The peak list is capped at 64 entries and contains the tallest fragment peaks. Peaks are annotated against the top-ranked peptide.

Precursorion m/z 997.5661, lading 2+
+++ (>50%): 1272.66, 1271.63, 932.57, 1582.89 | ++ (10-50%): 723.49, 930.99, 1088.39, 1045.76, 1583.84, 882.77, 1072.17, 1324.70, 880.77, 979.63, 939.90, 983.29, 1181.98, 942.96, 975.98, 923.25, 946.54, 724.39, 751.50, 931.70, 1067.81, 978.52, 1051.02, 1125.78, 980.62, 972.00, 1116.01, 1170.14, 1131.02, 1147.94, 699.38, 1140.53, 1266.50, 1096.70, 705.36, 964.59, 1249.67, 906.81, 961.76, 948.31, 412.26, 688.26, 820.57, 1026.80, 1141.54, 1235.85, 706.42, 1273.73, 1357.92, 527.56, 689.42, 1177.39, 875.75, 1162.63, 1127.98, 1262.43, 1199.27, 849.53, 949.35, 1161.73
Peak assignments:
* 412.26 = b4
* 705.36 = b7-H2O
* 723.49 = b7
* 724.39 = b7 M+1
* 820.57 = b8
* 882.77 = b16(2+)
* 946.54 = y8
* 1045.76 = y9
* 1271.63 = y11
* 1582.89 = y14
* 1583.84 = y14 M+1
Assignment: ALNLPTLPEVKFPEVDVL
Probability correct: 90%
Lower-ranked matches: none
PTMs: none; Formula: C94H152N20O27; Calculated monoisotopic mass: 1993.1136 Da; Precursor mass error: +2.0 ppm; Matched intensity: 25%; Backbone bonds with an ion: 6 of 17; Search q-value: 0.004; Taxon: Homo sapiens; Observed mass: 1993.118 Da

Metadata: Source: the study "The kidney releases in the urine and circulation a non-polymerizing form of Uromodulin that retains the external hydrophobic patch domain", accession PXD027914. The analysed material came from Homo sapiens. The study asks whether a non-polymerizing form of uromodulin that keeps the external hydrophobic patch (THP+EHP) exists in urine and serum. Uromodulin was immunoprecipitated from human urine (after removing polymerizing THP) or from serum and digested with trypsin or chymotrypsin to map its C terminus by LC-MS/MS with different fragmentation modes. The digestion used chymotrypsin. Fragmentation was done with CID. The fragment scans are low resolution (about ±0.5 m/z).